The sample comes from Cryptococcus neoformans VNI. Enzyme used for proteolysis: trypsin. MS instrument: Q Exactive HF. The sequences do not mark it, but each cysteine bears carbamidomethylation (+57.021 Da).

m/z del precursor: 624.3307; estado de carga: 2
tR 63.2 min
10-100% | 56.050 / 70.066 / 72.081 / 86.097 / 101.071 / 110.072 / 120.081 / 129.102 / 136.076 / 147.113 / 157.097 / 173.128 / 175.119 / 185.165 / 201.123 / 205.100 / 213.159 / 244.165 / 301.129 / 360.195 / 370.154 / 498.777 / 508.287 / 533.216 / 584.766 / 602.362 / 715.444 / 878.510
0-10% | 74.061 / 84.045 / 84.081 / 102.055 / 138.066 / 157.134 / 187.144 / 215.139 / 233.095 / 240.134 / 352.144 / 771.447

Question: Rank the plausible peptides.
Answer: TMHYISNILR (prob. 99%)

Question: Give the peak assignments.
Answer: y1 +R at 175.119, y5 at 602.362, y6 +I at 715.444, y7 +Y at 878.510, y8++ +H at 508.287, b2 +TM at 233.095, b3 +H at 370.154, b4 +Y at 533.216, b3-H2O at 352.144, a1 at 74.061, a2 at 205.100, int(IS-CO) at 173.128, int(IS) at 201.123, int(HY) at 301.129, L/I immonium at 86.097, H immonium at 110.072, Y immonium at 136.076

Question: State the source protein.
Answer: Glycogen debranching enzyme (CNAG_04879, J9VS96), residues 1532 to 1541.

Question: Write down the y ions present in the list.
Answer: y1, y5, y6, y7 and y8.

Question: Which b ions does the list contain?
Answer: b2, b3 and b4.